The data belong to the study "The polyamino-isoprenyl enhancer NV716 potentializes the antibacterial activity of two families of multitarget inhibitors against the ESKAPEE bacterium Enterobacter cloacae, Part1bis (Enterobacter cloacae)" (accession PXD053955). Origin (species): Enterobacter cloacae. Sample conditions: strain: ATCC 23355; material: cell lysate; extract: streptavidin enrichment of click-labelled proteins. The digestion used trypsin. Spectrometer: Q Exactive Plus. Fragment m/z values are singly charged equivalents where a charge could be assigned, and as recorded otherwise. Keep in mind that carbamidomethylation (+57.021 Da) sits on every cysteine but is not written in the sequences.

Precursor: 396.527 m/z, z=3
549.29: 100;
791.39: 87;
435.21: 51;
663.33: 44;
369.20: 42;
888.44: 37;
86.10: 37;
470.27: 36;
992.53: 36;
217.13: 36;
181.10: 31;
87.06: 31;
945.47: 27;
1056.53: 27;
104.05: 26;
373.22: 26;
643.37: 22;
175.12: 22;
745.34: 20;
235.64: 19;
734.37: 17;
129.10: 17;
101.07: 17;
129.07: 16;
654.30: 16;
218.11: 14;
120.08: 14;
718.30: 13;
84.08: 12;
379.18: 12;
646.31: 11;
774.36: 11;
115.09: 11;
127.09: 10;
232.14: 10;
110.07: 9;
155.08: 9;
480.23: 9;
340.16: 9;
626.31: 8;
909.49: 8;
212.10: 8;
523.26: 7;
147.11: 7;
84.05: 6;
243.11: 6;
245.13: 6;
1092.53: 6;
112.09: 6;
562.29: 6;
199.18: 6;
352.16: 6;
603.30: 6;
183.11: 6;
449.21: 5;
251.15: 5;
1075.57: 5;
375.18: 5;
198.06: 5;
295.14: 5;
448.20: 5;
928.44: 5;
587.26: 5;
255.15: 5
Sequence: MM[+15.9949]RPGEPPTR, leaning; alternatively M[+15.9949]MRPGEPPTR, doubtful
Localization is not certain.
Peak identities, assuming the first:
470.27 y4
992.53 y9-CH4SO
1056.53 y9
104.05 imm M
373.22 y3
175.12 y1
235.64 y4(2+)
654.30 b6-CH4SO
718.30 b6
909.49 y8
84.05 imm E-H2O
112.09 imm R-NH3